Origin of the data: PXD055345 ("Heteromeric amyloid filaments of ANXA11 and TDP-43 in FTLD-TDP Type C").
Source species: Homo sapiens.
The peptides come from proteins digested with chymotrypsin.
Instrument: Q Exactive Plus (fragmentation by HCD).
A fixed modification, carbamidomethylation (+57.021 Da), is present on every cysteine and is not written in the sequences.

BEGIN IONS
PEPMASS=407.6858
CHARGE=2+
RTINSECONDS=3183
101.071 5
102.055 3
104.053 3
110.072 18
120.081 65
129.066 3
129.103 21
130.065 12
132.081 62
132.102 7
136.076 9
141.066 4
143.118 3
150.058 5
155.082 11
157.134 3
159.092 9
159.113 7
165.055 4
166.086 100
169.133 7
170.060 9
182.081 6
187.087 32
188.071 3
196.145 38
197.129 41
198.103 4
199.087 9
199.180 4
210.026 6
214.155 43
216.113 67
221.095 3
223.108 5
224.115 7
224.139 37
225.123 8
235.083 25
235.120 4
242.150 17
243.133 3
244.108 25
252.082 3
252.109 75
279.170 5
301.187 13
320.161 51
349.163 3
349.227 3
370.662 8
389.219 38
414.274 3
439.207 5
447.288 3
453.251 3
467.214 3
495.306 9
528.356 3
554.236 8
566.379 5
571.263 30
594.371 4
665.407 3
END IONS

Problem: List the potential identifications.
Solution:
- GWNHPGF: fairly confident

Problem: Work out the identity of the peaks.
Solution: 110.072: immonium H | 120.081: immonium F | 159.092: immonium W | 166.086: y1 | 216.113: a2 | 223.108: y2 | 244.108: b2 | 320.161: y3 | 349.163: int(NHP) | 370.662: y6-NH3++ | 439.207: y4-H2O | 554.236: y5-NH3 | 571.263: y5